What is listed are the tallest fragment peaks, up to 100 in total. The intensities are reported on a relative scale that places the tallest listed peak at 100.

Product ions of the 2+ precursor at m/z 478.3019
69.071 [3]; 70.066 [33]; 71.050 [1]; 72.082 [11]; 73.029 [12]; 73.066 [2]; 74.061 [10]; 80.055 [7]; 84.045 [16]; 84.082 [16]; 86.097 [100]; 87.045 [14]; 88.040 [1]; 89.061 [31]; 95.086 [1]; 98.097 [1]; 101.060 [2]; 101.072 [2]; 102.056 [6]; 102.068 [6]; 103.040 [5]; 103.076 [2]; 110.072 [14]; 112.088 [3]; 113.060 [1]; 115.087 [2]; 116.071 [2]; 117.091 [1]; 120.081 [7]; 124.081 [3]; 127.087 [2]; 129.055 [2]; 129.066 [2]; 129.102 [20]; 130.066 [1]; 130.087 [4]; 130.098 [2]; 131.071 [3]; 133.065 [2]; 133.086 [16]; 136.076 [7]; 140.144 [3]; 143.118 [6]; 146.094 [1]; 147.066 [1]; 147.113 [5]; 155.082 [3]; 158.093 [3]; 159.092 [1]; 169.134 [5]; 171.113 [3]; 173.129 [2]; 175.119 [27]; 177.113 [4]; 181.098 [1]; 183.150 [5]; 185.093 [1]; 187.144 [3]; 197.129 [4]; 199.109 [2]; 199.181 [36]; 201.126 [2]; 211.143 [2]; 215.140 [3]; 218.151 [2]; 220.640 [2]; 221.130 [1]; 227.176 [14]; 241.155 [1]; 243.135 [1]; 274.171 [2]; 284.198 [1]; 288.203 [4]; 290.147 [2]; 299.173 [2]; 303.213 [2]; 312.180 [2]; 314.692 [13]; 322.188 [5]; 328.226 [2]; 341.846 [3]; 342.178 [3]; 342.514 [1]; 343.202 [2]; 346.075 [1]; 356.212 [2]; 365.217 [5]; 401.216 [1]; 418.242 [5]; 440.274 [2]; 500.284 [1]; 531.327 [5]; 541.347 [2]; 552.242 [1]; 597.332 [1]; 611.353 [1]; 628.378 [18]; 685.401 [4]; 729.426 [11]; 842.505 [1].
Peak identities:
mz,ion
175.119,y1+ +R
290.147,y2+ +D
418.242,y3+ +K
531.327,y4+ +L
628.378,y5+ +P
314.692,y5++
729.426,y6+ +T
365.217,y6++
842.505,y7+ +I
227.176,b2+ +II
328.226,b3+ +T
158.093,y1-NH3+
401.216,y3-NH3+
611.353,y5-NH3+
356.212,y6-H2O++
199.181,a2+
171.113,TP-CO internal
181.098,TP-H2O internal
183.150,PL-CO internal
187.144,IT-CO internal
197.129,IT-H2O internal
199.109,TP internal
211.143,PL internal
215.140,IT internal
70.066,immonium P
74.061,immonium T
84.082,immonium K-NH3
86.097,immonium L/I
88.040,immonium D
112.088,immonium R-NH3
Call: IITPLKDR (confidence 99%)
Elemental formula: C43H78N12O12
Precursor error: +3.2 ppm
Matched intensity: 53%
Precursor neutral mass: 954.589 Da
Residues the ladder does not order: none

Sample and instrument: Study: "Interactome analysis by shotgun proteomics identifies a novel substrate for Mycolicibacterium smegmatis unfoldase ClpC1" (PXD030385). Organism: Mycolicibacterium smegmatis MC2 155. Sample details: strain: MC2155; treatment: anti-FLAG co-immunoprecipitation. The protein sample was treated with trypsin for digestion. The instrument in this experiment was Q Exactive.